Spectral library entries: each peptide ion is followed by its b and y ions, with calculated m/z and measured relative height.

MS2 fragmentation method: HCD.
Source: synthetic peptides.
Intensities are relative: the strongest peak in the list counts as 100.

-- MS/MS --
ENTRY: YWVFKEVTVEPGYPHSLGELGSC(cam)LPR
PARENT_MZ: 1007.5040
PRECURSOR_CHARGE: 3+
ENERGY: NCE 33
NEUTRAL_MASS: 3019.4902
m/z	I [%]	Ion
350.150	100.0	b2
1188.604	54.9	y11
1422.716	54.8	y13
988.488	46.8	y9
1423.697	39.6	b25(2+)
870.430	37.2	y16(2+)
711.862	30.8	y13(2+)
1101.572	29.8	y10
449.218	28.6	b3
689.340	20.1	y6
1739.853	19.9	y16
802.424	19.7	y7
1325.663	16.4	y12
663.335	14.2	y12(2+)
272.172	12.1	y2
853.424	11.1	b6
931.467	9.9	y8
952.493	8.6	b7
1084.544	7.7	y20(2+)
175.119	5.9	y1
1642.801	4.7	y15
793.393	4.7	y14(2+)
1053.540	4.4	b8
724.382	4.4	b5
385.256	4.2	y3
632.318	3.7	y5
1035.010	3.5	y19(2+)
596.287	3.5	b4
1286.647	3.4	y23(2+)
1868.896	3.4	y17
1435.726	3.2	b12
1281.651	3.1	b10
1149.065	3.0	y21(2+)
1213.113	2.8	y22(2+)
545.286	2.7	y4
821.904	2.7	y15(2+)
916.954	2.2	b15(2+)
1336.181	2.1	y24(2+)
934.952	2.1	y17(2+)

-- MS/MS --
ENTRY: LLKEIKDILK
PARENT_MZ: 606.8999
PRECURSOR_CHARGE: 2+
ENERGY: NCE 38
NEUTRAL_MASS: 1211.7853
m/z	I [%]	Ion
147.113	100.0	y1
986.624	41.3	y8
858.529	31.8	y7
840.519	25.2	b7
729.487	20.1	y6
484.313	17.9	b4
493.816	17.9	y8(2+)
953.603	16.7	b8
260.197	16.5	y2

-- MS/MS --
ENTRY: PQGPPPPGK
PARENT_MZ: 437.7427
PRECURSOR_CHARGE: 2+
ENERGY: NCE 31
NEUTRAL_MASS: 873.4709
m/z	I [%]	Ion
649.367	100.0	y7
226.119	76.2	b2
495.293	51.5	y5
398.240	43.1	y4
301.187	38.7	y3
592.345	32.2	y6
380.193	28.7	b4
147.113	23.9	y1
283.140	22.1	b3
477.246	18.3	b5
777.425	16.1	y8
204.134	11.3	y2

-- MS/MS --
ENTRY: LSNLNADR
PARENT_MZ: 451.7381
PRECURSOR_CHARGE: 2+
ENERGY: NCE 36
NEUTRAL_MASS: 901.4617
m/z	I [%]	Ion
789.385	100.0	y7
175.119	89.3	y1
702.353	83.4	y6
475.226	63.5	y4
588.310	54.1	y5
361.183	24.2	y3
201.123	19.2	b2
315.166	10.2	b3
290.146	8.6	y2
238.117	0.9	y4(2+)

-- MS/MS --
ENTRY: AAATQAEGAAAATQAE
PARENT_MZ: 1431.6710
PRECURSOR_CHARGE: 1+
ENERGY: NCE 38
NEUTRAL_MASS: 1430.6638
m/z	I [%]	Ion
443.225	100.0	b5
214.119	91.0	b3
143.081	77.4	b2
315.166	67.3	b4
514.262	60.0	b6
700.326	40.0	b8
771.363	21.3	b9
643.305	16.4	b7
842.400	16.2	b10
148.060	13.0	y1
347.156	9.3	y3

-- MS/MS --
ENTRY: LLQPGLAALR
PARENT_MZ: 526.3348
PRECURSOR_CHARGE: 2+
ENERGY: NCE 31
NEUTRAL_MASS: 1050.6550
m/z	I [%]	Ion
697.436	100.0	y7
227.175	17.5	b2
825.494	15.4	y8
355.234	12.4	b3
430.277	10.1	y4
349.221	7.3	y7(2+)
600.383	6.6	y6
359.240	5.5	y3
175.119	5.0	y1
413.251	2.6	y8(2+)
288.203	1.8	y2

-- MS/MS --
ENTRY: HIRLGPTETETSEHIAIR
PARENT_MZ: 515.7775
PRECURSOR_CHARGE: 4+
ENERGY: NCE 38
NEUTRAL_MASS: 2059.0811
m/z	I [%]	Ion
472.324	100.0	y4
175.119	96.3	y1
359.240	72.5	y3
305.195	41.9	y5(2+)
567.799	39.8	b10(2+)
609.383	29.2	y5
251.150	28.4	b2
577.357	28.2	b5
503.277	26.1	b9(2+)
452.754	21.4	b8(2+)
204.129	12.2	b3(2+)
825.458	11.4	y7
738.426	11.1	y6
904.500	10.5	b8
618.323	10.1	b11(2+)
926.505	9.7	y8
463.756	8.2	y8(2+)
288.203	7.4	y2

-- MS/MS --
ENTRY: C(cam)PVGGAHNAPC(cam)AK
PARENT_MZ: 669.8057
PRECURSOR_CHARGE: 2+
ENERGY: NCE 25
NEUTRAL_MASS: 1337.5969
m/z	I [%]	Ion
357.159	100.0	b3
982.452	97.9	y10
475.233	84.4	y4
541.264	65.0	y11(2+)
864.378	55.4	b9
660.313	50.8	y6
797.372	36.0	y7
589.790	33.2	y12(2+)
925.431	29.1	y9
147.113	23.1	y1
542.239	22.9	b6
679.298	22.7	b7
258.091	22.6	b2
596.753	22.5	b12(2+)
414.181	22.3	b4
1081.521	17.1	y11
546.270	15.0	y5
561.234	13.5	b11(2+)
793.341	13.0	b8
491.730	10.7	y10(2+)
378.181	9.8	y3
868.409	9.1	y8
1192.499	8.0	b12
1121.462	7.0	b11